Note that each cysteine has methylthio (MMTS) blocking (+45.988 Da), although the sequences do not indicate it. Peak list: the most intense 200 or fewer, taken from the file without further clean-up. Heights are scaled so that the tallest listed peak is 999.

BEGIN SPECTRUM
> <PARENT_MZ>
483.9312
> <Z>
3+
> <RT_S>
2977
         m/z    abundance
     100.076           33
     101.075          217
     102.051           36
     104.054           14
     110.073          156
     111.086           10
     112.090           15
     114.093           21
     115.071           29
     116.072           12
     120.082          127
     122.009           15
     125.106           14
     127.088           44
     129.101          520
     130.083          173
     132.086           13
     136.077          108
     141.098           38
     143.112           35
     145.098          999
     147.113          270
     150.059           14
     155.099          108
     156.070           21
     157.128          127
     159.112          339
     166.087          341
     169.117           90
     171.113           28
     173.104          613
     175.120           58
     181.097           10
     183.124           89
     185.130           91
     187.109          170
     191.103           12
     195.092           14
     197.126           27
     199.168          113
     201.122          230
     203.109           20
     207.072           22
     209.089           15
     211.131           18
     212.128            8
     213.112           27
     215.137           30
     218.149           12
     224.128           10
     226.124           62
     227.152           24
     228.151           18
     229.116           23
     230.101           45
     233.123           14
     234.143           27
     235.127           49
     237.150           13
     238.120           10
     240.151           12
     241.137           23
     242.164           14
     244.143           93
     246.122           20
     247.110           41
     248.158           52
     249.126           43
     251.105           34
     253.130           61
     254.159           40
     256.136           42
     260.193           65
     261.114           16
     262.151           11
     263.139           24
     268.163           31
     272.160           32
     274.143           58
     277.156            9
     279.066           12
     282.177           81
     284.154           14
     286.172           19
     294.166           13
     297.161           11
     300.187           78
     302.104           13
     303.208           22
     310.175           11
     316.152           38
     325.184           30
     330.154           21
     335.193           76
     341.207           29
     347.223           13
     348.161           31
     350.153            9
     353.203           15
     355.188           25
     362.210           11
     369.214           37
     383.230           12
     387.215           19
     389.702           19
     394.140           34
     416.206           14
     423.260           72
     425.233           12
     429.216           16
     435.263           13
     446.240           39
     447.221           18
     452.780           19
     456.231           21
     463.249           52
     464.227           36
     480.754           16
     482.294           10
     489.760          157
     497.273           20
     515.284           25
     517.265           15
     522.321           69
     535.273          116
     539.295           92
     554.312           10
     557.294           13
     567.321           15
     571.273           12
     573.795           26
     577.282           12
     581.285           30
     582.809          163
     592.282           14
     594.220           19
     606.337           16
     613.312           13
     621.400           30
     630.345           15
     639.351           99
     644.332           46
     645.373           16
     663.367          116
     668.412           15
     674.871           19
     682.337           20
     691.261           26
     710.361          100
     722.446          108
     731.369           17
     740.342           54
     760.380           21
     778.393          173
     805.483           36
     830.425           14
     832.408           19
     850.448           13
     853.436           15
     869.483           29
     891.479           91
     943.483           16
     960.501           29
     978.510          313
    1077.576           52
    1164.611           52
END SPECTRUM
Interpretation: TALSVSLDKAESTK 0.99
Modified residues: none | Formula: C61H108N16O24 | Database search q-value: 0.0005 | Precursor neutral mass: 1448.772 Da
Peak annotations:
  116.072 y2-NH3++
  129.101 y1-H2O
  145.098 a2
  147.113 y1
  248.158 y2
  268.163 b3-H2O
  272.160 int. ALS
  286.172 b3
  316.152 int. SLD
  335.193 y3
  389.702 y7++
  446.240 y8++
  480.754 y9-H2O++
  489.760 y9++
  517.265 y5-H2O
  535.273 y5
  539.295 y10++
  582.809 y11++
  630.345 y12-H2O++
  639.351 y12++
  663.367 y6
  674.871 y13++
  760.380 y7-H2O
  778.393 y7
  891.479 y8
  960.501 y9-H2O
  978.510 y9
  1077.576 y10
  1164.611 y11
Apparently also in the isolation window: VM[Oxidation]TVVYIK (2+), giving b2 247.110, b3 348.161, y3 423.260, y5 621.400, y6 722.446, y7 869.483

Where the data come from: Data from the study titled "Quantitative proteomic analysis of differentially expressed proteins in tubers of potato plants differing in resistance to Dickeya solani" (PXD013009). The sample is from Solanum tuberosum. Sample details: material: tuber tissue. The digesting enzyme was trypsin. Measured on Q Exactive.